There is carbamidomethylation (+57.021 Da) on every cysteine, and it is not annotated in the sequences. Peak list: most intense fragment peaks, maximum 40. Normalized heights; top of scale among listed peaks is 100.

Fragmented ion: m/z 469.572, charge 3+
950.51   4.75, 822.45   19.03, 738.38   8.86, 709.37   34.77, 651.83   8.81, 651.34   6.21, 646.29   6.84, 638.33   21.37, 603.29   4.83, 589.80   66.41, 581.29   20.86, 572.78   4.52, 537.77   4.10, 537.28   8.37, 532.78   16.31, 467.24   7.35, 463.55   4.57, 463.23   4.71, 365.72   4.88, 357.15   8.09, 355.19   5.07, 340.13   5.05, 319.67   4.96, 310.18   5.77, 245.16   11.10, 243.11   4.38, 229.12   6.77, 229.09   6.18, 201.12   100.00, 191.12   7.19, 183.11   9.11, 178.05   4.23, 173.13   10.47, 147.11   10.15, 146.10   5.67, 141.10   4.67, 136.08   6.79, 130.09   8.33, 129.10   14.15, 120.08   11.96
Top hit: DLNNQLATAM[+31.9898]RK (fairly confident)
Modified residues: dioxidation on M10; Elemental formula: C56H99N19O21S; Monoisotopic mass: 1405.6984 Da; Explained intensity: 72%; Protein match: Mitotic chromosome and X-chromosome-associated protein mix-1 (mix-1, Q09591); Location: 729-740
Peak labels:
  129.10 y1-H2O
  130.09 y1-NH3
  147.11 y1
  201.12 a2
  229.09 NN internal
  229.12 b2
  243.11 NQ internal
  319.67 y5++
  355.19 y6++
  357.15 NNQ internal
  467.24 y8-NH3++
  532.78 y9++
  537.28 y4
  581.29 y10-NH3++
  589.80 y10++
  638.33 y5
  709.37 y6
  822.45 y7
  950.51 y8

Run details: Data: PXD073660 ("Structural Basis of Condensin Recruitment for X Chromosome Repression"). The sample was sourced from Caenorhabditis elegans. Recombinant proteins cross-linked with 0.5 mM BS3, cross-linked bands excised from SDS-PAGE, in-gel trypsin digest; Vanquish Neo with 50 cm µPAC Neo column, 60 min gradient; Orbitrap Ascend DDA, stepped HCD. The sample: treatment: BS3 cross-linking; dose: 0.5 mM BS3; extract: in-gel trypsin digest of cross-linked bands. Digestion enzyme: trypsin. Measurements were performed with Orbitrap Ascend as the instrument.